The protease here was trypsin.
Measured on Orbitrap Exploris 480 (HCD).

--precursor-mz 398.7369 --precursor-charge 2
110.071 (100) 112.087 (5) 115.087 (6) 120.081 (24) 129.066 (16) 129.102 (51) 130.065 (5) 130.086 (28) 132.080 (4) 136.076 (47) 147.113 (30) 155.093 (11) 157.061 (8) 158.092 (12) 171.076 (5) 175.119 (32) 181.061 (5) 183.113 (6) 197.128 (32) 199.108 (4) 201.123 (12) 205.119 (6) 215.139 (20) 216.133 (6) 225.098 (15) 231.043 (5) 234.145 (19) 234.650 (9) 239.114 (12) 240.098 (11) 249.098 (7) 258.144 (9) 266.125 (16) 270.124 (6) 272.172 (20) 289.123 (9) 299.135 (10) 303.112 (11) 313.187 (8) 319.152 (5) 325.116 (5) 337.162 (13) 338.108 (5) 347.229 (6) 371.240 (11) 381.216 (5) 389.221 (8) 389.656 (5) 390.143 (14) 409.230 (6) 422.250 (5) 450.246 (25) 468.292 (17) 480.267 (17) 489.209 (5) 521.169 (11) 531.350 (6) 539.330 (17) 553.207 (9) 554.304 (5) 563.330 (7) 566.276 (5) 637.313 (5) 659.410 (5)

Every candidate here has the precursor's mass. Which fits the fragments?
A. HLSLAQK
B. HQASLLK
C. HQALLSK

HQALLSK (C). Per candidate, the matched b and y ions number 2 for A, 5 for B and 9 for C.

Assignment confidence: 0.99
Labelled peaks: 147.113 (y_1), 234.145 (y_2), 347.229 (y_3), 531.350 (y_5), 659.410 (y_6), 266.125 (b_2), 337.162 (b_3), 450.246 (b_4), 563.330 (b_5), 129.102 (y_1-H2O), 130.086 (y_1-NH3), 216.133 (y_2-H2O), 249.098 (b_2-NH3), 319.152 (b_3-H2O), 422.250 (a_4), 313.187 (internal-QAL), 110.071 (Imm-H)